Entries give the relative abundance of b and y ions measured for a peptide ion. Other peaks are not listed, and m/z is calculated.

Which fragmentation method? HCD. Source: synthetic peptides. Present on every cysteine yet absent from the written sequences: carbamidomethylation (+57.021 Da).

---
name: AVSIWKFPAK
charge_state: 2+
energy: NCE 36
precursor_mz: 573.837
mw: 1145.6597
mz_values: [315.20,462.27,776.45,171.11,976.56,258.14,590.37,147.11,218.15,488.78,889.53,388.73,445.27,557.31,832.47,538.32,371.23]
intensity_values: [100,92,89,62,49,44,36,31,18,15,15,14,9,8,7,5,3]
label: ["y3","y4","y6","b2","y8","b3","y5","y1","y2","y8(2+)","y7","y6(2+)","y7(2+)","b5","b7","y9(2+)","b4"]

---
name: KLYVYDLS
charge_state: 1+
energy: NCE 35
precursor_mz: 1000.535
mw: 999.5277
mz_values: [504.32,405.25,782.41,667.38,242.19,895.49,219.13,497.22,334.16,596.29]
intensity_values: [100,93,55,45,31,22,14,8,3,2]
label: ["b4","b3","b6","b5","b2","b7","y2","y4","y3","y5"]

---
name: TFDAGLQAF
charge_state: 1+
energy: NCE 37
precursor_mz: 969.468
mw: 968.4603
mz_values: [364.15,166.09,249.12,492.21,435.19,605.29,237.12,365.18]
intensity_values: [100,61,50,23,9,6,6,4]
label: ["b3","y1","b2","b5","b4","b6","y2","y3"]

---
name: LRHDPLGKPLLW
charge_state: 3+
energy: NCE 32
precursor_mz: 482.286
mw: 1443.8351
mz_values: [522.28,261.64,205.10,310.17,713.43,528.32,564.34,619.33,407.25,318.18,620.88,270.19,917.53,789.44,732.42,507.80,204.13,459.27,826.52,923.57,462.29,366.71,656.41,395.22]
intensity_values: [100,55,33,22,22,20,17,16,16,14,13,11,11,9,9,9,8,7,6,6,4,4,3,2]
label: ["b4","b4(2+)","y1","b5(2+)","y6","y4","b10(2+)","b5","b3","y2","b11(2+)","b2","b8","b7","b6","b9(2+)","b3(2+)","b8(2+)","y7","y8","y8(2+)","b6(2+)","y5","b7(2+)"]

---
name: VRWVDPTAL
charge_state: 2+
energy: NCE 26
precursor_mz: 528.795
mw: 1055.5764
mz_values: [854.45,656.35,925.49,203.14,132.10,463.25,541.32,401.24,427.73,753.40,377.21,516.27]
intensity_values: [100,91,81,59,52,34,24,23,19,9,8,7]
label: ["b7","b5","b8","y2","y1","b8(2+)","b4","y4","b7(2+)","b6","b6(2+)","y5"]

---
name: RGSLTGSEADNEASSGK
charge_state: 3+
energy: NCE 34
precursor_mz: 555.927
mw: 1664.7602
mz_values: [788.39,572.32,449.24,807.35,659.35,878.39,378.20,414.25,692.32,515.29,291.17,578.28,204.13,974.45,147.11,609.27,859.43,258.15,1007.43,394.70,330.18,301.16,439.70,430.22,346.66]
intensity_values: [100,83,70,69,65,64,58,50,50,47,38,34,28,21,19,15,14,10,10,6,6,5,4,3,3]
label: ["b8","b6","y5","y8","b7","y9","y4","b4","y7","b5","y3","y6","y2","b10","y1","b12(2+)","b9","b5(2+)","y10","b8(2+)","b7(2+)","b3","y9(2+)","b9(2+)","y7(2+)"]

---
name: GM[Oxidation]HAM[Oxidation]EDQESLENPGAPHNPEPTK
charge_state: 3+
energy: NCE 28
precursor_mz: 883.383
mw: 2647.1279
mz_values: [572.79,1144.57,919.46,345.21,460.24,571.31,574.70,1047.52,1504.57,685.35,629.81,1258.62,990.50,531.19,631.24,1390.52,413.16,1061.37,1148.40,932.32,1387.66,560.20,147.11,1261.48,695.77]
intensity_values: [100,100,93,54,37,33,26,24,23,22,22,21,16,16,16,14,13,13,13,12,11,10,10,8,7]
label: ["y11(2+)","y11","y8","y3","y8(2+)","y5","b10(2+)","y10","b13","y6","y12(2+)","y12","y9","b9(2+)","b11(2+)","b12","b4","b9","b10","b8","y13","b5","y1","b11","b12(2+)"]

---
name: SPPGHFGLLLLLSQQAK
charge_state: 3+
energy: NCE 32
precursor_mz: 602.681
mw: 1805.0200
mz_values: [185.09,674.38,561.30,787.47,906.48,397.20,1019.57,510.29,811.47,623.37,793.40,900.55,453.75,1132.65,566.83,282.14,147.11,474.27]
intensity_values: [100,52,47,37,30,27,23,22,19,16,14,11,9,6,4,3,3,3]
label: ["b2","y6","y5","y7","b9","b8(2+)","b10","b10(2+)","y15(2+)","b12(2+)","b8","y8","b9(2+)","b11","b11(2+)","b3","y1","y4"]

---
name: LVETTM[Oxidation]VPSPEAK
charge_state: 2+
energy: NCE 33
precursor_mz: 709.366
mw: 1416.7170
mz_values: [628.33,444.25,213.16,727.40,1205.57,1076.53,975.48,218.15,874.43,531.28,342.20,147.11,691.33,443.25,887.45,488.24,347.19,790.40,538.77,1304.64,437.72,314.67,652.82]
intensity_values: [100,36,35,20,16,14,13,12,12,8,6,4,3,3,2,2,1,1,1,1,1,1,1]
label: ["y6","y4","b2","y7","y11","y10","y9","y2","y8","y5","b3","y1","b6","b4","b8","y9(2+)","y3","b7","y10(2+)","y12","y8(2+)","y6(2+)","y12(2+)"]

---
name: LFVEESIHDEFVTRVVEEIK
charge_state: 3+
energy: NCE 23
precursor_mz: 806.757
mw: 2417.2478
mz_values: [1080.04,1079.55,261.16,1030.02,260.20,900.98,965.50,800.92,1015.52,360.23,857.46,732.39,147.11,1136.58,1153.09,618.31,389.24,610.36,489.27,674.88,955.49,705.35,950.99]
intensity_values: [100,66,42,40,29,28,20,20,14,10,10,10,8,8,7,7,6,6,5,5,2,2,2]
label: ["b18(2+)","y18(2+)","b2","y17(2+)","y2","y15(2+)","y16(2+)","y13(2+)","b17(2+)","b3","y14(2+)","y12(2+)","y1","b19(2+)","y19(2+)","b5","y3","y10(2+)","b4","y11(2+)","b8","b6","b16(2+)"]

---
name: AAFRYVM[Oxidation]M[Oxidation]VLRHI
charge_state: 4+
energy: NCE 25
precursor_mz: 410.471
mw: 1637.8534
mz_values: [499.60,523.28,538.35,143.08,132.10,466.25,425.26,269.16,450.58,784.45,675.36,428.21,748.90,223.63,213.13]
intensity_values: [100,78,28,19,16,8,7,7,5,4,3,2,2,2,2]
label: ["y11(3+)","y12(3+)","y4","b2","y1","y7(2+)","y3","y2","y10(3+)","y6","y10(2+)","b7(2+)","y11(2+)","b4(2+)","y3(2+)"]

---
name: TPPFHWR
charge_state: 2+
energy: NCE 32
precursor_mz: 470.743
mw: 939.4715
mz_values: [742.38,420.22,371.69,645.33,498.26,199.11,175.12,361.20,323.17,839.43,296.16,443.23]
intensity_values: [100,46,23,14,13,12,8,6,3,3,1,1]
label: ["y5","y6(2+)","y5(2+)","y4","y3","b2","y1","y2","y4(2+)","y6","b3","b4"]

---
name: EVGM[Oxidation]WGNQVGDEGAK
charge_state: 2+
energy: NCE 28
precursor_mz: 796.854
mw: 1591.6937
mz_values: [974.45,576.26,1160.53,675.33,917.43,580.77,682.80,404.21,275.17,433.18,803.39,1364.59,147.11,654.29,519.24,619.25,732.33,286.14,229.12,218.15,1017.45]
intensity_values: [100,80,62,40,28,21,20,20,20,16,16,13,12,11,9,8,8,8,5,5,4]
label: ["y10","y6","y11","y7","y9","y11(2+)","y13(2+)","y4","y3","b4","y8","y13","y1","y12(2+)","y5","b5","y14(2+)","b3","b2","y2","b9"]

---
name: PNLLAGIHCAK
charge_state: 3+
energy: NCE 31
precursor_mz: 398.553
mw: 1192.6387
mz_values: [756.38,515.24,212.10,685.35,378.18,378.69,869.47,258.12,325.19,435.24,343.18,147.11,628.32,438.27,566.33,491.78,314.67,548.80,218.15,408.74,509.31]
intensity_values: [100,87,72,58,50,50,49,48,43,33,23,20,12,11,9,9,8,8,7,4,2]
label: ["y7","y4","b2","y6","y3","y7(2+)","y8","y4(2+)","b3","y8(2+)","y6(2+)","y1","y5","b4","b6","y9(2+)","y5(2+)","y10(2+)","y2","b8(2+)","b5"]